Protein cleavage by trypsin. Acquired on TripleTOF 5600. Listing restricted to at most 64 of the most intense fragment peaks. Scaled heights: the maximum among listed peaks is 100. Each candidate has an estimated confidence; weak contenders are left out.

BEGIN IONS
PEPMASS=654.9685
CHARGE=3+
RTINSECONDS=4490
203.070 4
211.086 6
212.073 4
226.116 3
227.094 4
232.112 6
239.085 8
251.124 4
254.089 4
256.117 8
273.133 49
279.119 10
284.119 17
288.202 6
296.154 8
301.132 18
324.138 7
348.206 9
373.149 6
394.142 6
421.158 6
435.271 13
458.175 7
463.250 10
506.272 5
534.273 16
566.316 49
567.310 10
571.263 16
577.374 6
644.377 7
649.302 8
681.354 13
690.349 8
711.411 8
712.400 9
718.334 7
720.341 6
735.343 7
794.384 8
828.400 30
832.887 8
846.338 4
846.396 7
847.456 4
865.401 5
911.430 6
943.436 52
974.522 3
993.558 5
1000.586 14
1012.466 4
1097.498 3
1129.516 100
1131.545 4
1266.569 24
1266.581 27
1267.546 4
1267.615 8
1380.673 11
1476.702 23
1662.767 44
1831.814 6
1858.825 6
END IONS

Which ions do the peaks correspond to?
y8: 1129.516
y7: 943.436
a2: 273.133
y4: 566.316
y13: 1662.767
y6: 828.400
y9: 1266.569
y11: 1476.702
b2: 301.132
y3: 435.271
parent-NH3+++: 649.302
y12-H2O++: 794.384
internal-FDM: 394.142
y2: 288.202
internal-WGE: 373.149
y14-NH3: 1831.814

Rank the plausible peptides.
1) NWGEPIHWDFDMFIR [almost certain]

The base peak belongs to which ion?
Peak m/z 1129.516 -> y8: the last 8 residues (WDFDMFIR), charge 1+.